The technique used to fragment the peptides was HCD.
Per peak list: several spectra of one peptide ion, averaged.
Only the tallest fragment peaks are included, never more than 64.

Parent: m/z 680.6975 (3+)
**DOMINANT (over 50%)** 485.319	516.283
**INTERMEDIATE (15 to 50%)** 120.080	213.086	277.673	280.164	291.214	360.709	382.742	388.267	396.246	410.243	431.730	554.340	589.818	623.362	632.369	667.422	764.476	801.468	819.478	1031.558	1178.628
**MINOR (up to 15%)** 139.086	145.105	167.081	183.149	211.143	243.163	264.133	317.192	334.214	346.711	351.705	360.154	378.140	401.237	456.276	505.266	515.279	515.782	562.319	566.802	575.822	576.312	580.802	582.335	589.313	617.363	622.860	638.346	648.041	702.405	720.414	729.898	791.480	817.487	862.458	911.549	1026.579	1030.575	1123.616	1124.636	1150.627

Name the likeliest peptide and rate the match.
(itraq4)-SK(itraq4)ESVPDFPLS(ph)PPK(itraq4), 0.99

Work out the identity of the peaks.
b7++ 516.283; y3+ 485.319; b5+ 819.478; b7+ 1031.558; y4-H3PO4+ 554.340; y4-H3PO4++ 277.673; y2+ 388.267; y6-H3PO4+ 764.476; b5++ 410.243; y6++ 431.730; b8++ 589.818; y6-H3PO4++ 382.742; b8+ 1178.628; y5-H3PO4+ 667.422; b4++ 360.709; y1+ 291.214; b5-H2O+ 801.468; immonium F 120.080; internal PD 213.086; b4+ 720.414; b9++ 638.346; y7-H3PO4++ 456.276; precursor-H3PO4+++ 648.041; a5+ 791.480; y9-H3PO4+ 1123.616; y3++ 243.163; internal PDF 360.154; y7-H3PO4+ 911.549; internal PLS(ph) 378.140; b4-H2O+ 702.405; internal PL-CO 183.149; b5-H2O++ 401.237; y7++ 505.266; a8+ 1150.627; y9-H3PO4++ 562.319; internal PL 211.143; y5-H3PO4++ 334.214; y6+ 862.458; b3++ 317.192; y9-H3PO4+ iso1 1124.636; y8-H3PO4+ 1026.579; b4-H2O++ 351.705

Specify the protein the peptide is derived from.
Stathmin (Stmn1, P54227), residues 28 to 41.